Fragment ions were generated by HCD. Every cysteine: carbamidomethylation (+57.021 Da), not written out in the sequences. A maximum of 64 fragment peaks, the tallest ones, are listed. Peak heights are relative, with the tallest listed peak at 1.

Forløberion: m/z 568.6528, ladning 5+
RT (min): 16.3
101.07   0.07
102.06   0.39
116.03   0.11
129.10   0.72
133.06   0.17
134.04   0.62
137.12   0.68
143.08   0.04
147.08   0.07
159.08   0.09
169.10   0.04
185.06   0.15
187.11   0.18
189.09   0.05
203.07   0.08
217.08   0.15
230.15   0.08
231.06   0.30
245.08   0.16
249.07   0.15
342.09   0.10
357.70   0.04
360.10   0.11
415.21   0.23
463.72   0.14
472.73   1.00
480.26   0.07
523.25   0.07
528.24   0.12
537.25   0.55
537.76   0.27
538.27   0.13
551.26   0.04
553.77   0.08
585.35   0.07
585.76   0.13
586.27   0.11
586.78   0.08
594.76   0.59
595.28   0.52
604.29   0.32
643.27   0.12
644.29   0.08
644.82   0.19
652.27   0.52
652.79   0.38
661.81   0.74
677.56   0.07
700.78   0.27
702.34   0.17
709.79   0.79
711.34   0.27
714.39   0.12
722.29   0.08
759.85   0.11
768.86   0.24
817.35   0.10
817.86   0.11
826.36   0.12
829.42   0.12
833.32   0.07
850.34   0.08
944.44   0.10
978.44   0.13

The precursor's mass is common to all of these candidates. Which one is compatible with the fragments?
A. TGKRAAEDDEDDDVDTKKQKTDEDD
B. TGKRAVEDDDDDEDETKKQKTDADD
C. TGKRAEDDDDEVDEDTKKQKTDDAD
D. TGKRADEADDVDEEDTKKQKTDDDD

TGKRAAEDDEDDDVDTKKQKTDEDD, labeled A. A count of matched b and y ions gives 22 for A, 3 for B, 2 for C and 8 for D.

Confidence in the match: 0.99
Fragment ions:
101.07	imm Q
102.06	imm E
116.03	y(1)-H2O
134.04	y(1)
143.08	int AA
159.08	b(2)
189.09	int DT-CO
217.08	int DT
230.15	int TK
231.06	y(2)-H2O
245.08	int ED
249.07	y(2)
357.70	b(7)++
360.10	y(3)-H2O
415.21	b(8)++
463.72	b(9)-H2O++
472.73	b(9)++
528.24	b(10)-H2O++
537.25	b(10)++
553.77	y(9)++
585.35	b(6)
585.76	b(11)-H2O++
594.76	b(11)++
604.29	y(10)++
643.27	b(12)-H2O++
652.27	b(12)++
661.81	y(11)++
700.78	b(13)-H2O++
702.34	y(12)-H2O++
709.79	b(13)++
711.34	y(12)++
714.39	b(7)
722.29	y(6)
759.85	y(13)-H2O++
768.86	y(13)++
817.86	y(14)-NH3++
829.42	b(8)
833.32	y(7)-NH3
850.34	y(7)
944.44	b(9)
978.44	y(8)